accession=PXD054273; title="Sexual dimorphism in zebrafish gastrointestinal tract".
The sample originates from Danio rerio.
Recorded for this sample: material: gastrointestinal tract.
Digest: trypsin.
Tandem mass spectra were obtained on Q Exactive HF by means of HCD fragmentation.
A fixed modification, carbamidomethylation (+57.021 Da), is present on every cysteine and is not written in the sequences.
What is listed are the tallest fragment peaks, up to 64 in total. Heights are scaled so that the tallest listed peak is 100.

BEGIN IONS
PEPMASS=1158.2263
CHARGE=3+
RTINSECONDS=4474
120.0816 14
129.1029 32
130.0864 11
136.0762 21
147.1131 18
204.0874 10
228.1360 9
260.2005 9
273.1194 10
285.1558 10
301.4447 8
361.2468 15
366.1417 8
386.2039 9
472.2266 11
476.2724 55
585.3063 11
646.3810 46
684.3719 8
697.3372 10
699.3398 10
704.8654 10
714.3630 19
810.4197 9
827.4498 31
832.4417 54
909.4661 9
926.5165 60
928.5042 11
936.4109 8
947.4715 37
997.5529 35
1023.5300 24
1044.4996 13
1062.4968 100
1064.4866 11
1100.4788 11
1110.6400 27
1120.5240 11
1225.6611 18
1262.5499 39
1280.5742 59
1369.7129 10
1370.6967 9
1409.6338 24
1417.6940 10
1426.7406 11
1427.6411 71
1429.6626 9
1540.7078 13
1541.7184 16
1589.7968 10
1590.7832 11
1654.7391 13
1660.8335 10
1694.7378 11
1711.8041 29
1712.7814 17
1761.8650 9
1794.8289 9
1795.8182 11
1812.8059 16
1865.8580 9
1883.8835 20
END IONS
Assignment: KNPM[Oxidation]NLLVALDGSGYATGNLFW[Dioxidation]DDGEGIDTLK (prob. 0.80) or KNP[Oxidation]MNLLVALDGSGYATGNLFW[Dioxidation]DDGEGIDTLK (prob. 0.05)
Localization is not certain.
Organism: Danio rerio
Labelled peaks (top candidate): 1062.4968: y10; 1427.6411: y12; 926.5165: b8; 1280.5742: y11; 476.2724: y4; 832.4417: y8; 646.3810: y6; 1262.5499: y11-H2O; 947.4715: y9; 997.5529: b9; 129.1029: y1-H2O; 827.4498: b7; 1711.8041: y15; 1110.6400: b10; 1409.6338: y12-H2O; 1023.5300: b20++; 136.0762: imm. Y; 1883.8835: y17; 714.3630: b6; 1225.6611: b11; 147.1131: y1; 1541.7184: y13 13C; 1812.8059: y16; 361.2468: y3; 120.0816: imm. F; 1044.4996: y10-H2O; 1540.7078: y13; 1654.7391: y14; 472.2266: int. PM[Oxidation]NL; 1795.8182: y16-NH3; 130.0864: y1-NH3; 1426.7406: b14; 585.3063: int. PM[Oxidation]NLL; 1694.7378: y15-NH3; 1660.8335: b16; 704.8654: b14-H2O++; 273.1194: int. TGN; 697.3372: b6-NH3; 1589.7968: b15; 1369.7129: b13; 285.1558: int. GNL; 1761.8650: b17; 810.4197: b7-NH3; 1794.8289: y16-H2O; 260.2005: y2; 1865.8580: y17-H2O; 228.1360: int. NL; 386.2039: int. TGNL